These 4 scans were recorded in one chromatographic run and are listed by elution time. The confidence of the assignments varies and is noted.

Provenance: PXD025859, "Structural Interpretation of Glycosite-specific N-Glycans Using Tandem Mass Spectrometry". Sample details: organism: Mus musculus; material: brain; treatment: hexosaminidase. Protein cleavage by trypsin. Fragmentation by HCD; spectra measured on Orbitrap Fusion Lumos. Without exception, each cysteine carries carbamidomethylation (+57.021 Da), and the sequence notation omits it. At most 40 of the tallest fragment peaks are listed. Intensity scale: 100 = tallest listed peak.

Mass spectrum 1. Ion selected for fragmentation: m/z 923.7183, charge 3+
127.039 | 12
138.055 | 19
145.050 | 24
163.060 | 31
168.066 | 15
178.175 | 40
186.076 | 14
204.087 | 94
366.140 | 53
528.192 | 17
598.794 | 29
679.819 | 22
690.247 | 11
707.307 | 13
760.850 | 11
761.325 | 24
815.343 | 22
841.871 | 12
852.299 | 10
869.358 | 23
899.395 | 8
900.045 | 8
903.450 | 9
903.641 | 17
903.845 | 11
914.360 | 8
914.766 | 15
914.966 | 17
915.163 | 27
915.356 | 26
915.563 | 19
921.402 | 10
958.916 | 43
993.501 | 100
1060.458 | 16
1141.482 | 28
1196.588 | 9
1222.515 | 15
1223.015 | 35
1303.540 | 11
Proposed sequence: unassigned
Neutral mass: 2768.133 Da

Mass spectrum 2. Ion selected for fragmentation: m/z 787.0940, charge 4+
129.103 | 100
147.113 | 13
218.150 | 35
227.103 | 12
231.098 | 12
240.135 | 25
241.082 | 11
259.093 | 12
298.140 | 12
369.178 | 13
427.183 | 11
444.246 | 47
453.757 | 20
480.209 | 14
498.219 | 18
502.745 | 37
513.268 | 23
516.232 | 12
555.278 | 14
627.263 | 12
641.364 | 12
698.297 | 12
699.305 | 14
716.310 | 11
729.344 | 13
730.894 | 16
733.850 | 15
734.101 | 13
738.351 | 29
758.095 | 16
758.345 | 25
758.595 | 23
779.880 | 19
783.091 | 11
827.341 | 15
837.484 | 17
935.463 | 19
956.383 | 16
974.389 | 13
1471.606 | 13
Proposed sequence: no peptide assigned
Neutral mass: 3144.347 Da

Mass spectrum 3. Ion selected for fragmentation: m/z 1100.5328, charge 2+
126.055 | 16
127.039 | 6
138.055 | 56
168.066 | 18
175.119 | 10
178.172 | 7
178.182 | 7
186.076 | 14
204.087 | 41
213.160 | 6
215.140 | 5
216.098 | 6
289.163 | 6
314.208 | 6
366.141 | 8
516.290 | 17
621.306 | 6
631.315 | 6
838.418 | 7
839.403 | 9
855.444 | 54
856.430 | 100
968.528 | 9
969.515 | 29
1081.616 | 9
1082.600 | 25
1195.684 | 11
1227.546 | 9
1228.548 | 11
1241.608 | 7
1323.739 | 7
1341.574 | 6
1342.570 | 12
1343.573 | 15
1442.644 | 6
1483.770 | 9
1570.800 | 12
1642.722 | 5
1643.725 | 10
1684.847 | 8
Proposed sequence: NTNDANSCQIIIPQNQVNR isolated at M+1
Confidence: 0.90
Also possible: none
Formula: C88H147N31O33S; Intensity explained: 19%; Cleavages seen: 7 of 18; Neutral mass: 2199.051 Da (M+1 peak); Residues the ladder does not order: N1-T2, N3-I10, P13-N15, Q16-V17
What each peak is:
175.119: y1
216.098: b2
289.163: y2
516.290: y4
838.418: y7-NH3
855.444: y7
968.528: y8
1081.616: y9

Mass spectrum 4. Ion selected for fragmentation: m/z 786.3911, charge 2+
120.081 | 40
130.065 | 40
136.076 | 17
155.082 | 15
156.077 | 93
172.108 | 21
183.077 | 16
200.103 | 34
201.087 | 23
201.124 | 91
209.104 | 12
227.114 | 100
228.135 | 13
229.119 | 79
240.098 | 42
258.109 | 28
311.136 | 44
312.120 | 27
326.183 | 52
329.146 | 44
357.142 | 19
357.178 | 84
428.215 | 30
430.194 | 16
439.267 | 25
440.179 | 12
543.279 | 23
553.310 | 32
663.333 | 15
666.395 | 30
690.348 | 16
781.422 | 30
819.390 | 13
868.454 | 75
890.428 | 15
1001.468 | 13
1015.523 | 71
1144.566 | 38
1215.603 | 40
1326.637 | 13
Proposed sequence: not identified
Neutral mass: 1570.768 Da